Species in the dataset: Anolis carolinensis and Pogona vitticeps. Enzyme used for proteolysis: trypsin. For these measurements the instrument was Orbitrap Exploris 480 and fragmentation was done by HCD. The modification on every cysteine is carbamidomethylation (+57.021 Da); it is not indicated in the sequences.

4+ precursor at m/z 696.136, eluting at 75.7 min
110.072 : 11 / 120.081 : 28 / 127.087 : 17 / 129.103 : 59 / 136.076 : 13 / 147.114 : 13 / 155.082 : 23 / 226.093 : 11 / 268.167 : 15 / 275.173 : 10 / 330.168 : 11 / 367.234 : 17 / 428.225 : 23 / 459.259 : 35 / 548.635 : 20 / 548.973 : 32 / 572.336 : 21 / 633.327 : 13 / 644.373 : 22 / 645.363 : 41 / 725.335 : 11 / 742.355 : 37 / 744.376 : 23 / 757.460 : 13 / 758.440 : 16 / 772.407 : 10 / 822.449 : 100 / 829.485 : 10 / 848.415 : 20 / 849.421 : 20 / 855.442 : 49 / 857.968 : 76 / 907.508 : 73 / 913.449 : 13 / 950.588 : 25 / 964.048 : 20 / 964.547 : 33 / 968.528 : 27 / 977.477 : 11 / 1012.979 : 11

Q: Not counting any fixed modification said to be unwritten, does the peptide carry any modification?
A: The answer is no.

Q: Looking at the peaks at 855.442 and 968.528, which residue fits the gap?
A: Gap: 113.086 | Match: leucine or isoleucine (L/I) | Residue mass: 113.084

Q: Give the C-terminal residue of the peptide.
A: It is lysine (K).

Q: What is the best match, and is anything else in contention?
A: {"PGIVCTNLLVAPGQRFSVKGDIPSGAK": 0.99}

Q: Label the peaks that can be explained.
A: imm. F at 120.081, a2 at 127.087, y1-H2O at 129.103, y1 at 147.114, b2 at 155.082, b3 at 268.167, y3 at 275.173, b4 at 367.234, y5 at 459.259, y16(3+) at 548.635, y16(3+)+i at 548.973, y6 at 572.336, b7-NH3 at 725.335, b7 at 742.355, y16(2+) at 822.449, b8 at 855.442, y17(2+) at 857.968, y18(2+) at 907.508, y19(2+) at 964.048, y19(2+)+i at 964.547, b9 at 968.528

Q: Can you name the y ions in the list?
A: y1, y3, y5, y6, y16, y17, y18 and y19.

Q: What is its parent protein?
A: Galectin (LGALS1, A0A6J0T442, Pogona vitticeps), residues 2 to 28.

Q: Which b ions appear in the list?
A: b2, b3, b4, b7, b8 and b9.

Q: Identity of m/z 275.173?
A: The peak at m/z 275.173 belongs to y3, i.e. the last 3 residues (GAK), charge 1+.